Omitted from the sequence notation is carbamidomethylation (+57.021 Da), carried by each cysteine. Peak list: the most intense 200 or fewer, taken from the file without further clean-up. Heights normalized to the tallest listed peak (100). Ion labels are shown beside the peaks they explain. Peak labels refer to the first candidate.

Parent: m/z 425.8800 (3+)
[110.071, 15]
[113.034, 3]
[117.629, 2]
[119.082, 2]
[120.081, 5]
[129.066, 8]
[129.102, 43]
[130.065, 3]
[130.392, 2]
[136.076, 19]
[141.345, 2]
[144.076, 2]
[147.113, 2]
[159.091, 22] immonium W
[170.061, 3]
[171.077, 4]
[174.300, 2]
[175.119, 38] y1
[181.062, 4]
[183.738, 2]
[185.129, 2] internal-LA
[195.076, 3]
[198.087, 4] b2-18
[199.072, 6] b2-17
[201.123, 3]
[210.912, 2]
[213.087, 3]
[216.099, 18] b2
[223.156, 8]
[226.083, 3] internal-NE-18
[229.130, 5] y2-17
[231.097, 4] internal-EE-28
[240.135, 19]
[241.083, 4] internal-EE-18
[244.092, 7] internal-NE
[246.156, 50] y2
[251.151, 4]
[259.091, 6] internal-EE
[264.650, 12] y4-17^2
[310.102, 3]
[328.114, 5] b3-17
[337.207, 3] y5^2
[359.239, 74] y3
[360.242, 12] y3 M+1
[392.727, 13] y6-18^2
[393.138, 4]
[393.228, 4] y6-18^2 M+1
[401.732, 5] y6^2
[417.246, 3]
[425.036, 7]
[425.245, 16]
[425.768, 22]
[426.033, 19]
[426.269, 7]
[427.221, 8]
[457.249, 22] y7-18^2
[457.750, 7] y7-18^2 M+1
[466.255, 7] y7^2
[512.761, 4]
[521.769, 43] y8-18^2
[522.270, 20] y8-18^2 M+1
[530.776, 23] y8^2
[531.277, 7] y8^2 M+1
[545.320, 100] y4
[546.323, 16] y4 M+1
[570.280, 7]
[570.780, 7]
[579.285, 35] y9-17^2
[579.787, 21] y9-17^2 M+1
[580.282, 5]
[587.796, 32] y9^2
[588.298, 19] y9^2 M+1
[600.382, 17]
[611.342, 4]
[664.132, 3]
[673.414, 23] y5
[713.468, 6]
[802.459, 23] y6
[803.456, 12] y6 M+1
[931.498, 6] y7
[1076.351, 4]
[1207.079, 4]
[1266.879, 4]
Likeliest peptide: TNEEEKWLAR
Confidence: firm, 99%
PTMs: none
Elemental formula: C55H86N16O19
Monoisotopic mass: 1274.6255 Da
Bond coverage: 9 of 9

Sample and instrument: Source organism: Homo sapiens. Protein cleavage by trypsin. The data were collected using HCD fragmentation.